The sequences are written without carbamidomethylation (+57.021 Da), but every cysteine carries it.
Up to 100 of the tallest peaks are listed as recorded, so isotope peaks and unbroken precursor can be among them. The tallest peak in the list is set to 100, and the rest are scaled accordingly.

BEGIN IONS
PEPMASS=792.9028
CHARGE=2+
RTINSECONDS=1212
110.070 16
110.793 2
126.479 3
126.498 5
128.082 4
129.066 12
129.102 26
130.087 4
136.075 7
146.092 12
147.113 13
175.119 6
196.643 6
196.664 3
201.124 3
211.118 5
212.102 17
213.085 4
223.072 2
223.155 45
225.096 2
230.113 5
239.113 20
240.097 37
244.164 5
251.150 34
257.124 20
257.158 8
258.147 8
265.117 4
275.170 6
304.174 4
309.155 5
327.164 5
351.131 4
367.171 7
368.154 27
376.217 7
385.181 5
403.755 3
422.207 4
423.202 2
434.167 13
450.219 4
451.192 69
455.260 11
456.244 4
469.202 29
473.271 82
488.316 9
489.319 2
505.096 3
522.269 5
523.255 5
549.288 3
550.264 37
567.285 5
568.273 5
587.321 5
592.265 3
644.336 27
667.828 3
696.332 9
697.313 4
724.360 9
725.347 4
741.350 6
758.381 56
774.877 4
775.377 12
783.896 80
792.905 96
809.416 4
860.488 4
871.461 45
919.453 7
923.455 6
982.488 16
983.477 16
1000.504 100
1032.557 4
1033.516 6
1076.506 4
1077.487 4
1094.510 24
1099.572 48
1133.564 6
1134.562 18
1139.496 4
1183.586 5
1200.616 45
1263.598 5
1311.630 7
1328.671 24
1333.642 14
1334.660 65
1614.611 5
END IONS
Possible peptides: {"QQQTVELNGNPTQK": "secure, 99%"}
Modifications: none; Elemental formula: C65H109N21O25; Theoretical neutral mass: 1583.7903 Da; Bond coverage: 12 of 13; Neutral mass: 1583.791 Da; Residues whose order the peaks leave open: none
Annotated peaks: 147.11 (y1), 275.17 (y2), 376.22 (y3), 473.27 (y4), 587.32 (y5), 644.34 (y6), 758.38 (y7), 871.46 (y8), 1000.50 (y9), 1099.57 (y10), 1200.62 (y11), 1328.67 (y12), 257.12 (b2), 385.18 (b3), 129.10 (y1-H2O), 130.09 (y1-NH3), 257.16 (y2-H2O), 258.15 (y2-NH3), 455.26 (y4-H2O), 456.24 (y4-NH3), 741.35 (y7-NH3), 982.49 (y9-H2O), 983.48 (y9-NH3), 1183.59 (y11-NH3), 1311.63 (y12-NH3), 239.11 (b2-H2O), 240.10 (b2-NH3), 367.17 (b3-H2O), 368.15 (b3-NH3), 469.20 (b4-NH3), 567.29 (b5-H2O), 568.27 (b5-NH3), 696.33 (b6-H2O), 697.31 (b6-NH3), 809.42 (b7-H2O), 923.46 (b8-H2O), 1094.51 (b10-H2O), 783.90 (precursor-H2O 2+), 792.91 (precursor 2+), 201.12 (int. TV), 212.10 (int. NP), 230.11 (int. QT), 309.16 (int. PTQ-H2O), 327.16 (int. PTQ)

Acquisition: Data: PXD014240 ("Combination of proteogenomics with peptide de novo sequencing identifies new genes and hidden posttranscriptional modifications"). The analysed material came from Sordaria macrospora. Experimental condition: strain: R19027 (wild type); genotype: wild type; genome: PRJNA391581; material: mycelium; time: 7 days; medium: BMM liquid medium; method: trypsin digestion, pH 8. Protein cleavage by trypsin.